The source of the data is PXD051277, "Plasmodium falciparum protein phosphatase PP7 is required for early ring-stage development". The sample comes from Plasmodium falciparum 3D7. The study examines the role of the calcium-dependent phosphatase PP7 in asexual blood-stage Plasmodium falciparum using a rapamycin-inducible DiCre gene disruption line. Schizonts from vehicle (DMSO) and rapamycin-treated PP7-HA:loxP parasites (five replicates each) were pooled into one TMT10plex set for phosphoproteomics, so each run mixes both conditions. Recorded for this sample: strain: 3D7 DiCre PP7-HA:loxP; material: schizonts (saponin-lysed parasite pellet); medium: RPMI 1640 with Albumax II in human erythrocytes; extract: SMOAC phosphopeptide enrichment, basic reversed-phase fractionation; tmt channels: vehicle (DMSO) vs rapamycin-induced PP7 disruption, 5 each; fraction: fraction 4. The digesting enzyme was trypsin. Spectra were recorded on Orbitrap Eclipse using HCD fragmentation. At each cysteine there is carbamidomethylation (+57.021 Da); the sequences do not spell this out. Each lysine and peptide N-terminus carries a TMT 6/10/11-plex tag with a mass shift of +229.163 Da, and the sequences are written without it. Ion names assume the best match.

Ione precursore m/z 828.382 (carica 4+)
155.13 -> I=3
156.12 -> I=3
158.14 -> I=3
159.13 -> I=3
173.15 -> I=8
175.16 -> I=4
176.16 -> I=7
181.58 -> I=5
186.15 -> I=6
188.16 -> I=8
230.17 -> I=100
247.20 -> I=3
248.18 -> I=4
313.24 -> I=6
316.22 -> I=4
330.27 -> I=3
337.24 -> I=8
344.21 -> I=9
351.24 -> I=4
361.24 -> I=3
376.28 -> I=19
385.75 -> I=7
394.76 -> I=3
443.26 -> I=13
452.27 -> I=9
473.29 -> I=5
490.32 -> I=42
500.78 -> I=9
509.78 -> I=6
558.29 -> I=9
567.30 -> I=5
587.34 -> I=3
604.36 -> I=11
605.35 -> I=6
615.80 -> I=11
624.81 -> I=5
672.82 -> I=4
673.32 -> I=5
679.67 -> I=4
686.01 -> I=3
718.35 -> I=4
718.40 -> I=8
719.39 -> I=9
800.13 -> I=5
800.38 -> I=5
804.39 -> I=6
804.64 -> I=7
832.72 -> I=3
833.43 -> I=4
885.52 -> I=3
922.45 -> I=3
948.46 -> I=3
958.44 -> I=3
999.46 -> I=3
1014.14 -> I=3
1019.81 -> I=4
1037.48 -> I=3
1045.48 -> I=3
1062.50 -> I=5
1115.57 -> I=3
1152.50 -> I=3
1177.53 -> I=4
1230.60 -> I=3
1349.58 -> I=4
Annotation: y1 +K (376.28), y2 +N (490.32), y3 +N (604.36), y4 +N (718.40), y5 +D (833.43), b1 +N (344.21), b2 2+ +K (351.24), y2-NH3 (473.29), y3-NH3 (587.34), b3-H3PO4 2+ (385.75), b4-H3PO4 (885.52), b4-H3PO4 2+ (443.26), b5-H3PO4 2+ (500.78), b6-H3PO4 (1115.57), b6-H3PO4 2+ (558.29), b7-H3PO4 (1230.60), b7-H3PO4 2+ (615.80), b8-H3PO4 2+ (672.82), a1 (316.22), cleaved tag (230.17), b8-H3PO4 2+ 13C (673.32)
Suggested sequence: NKS(ph)DDDDNYKGDDNNDNNNK [90%]
Mods: phosphorylation on S3
Bonds covered: 7 of 19
Species: Plasmodium falciparum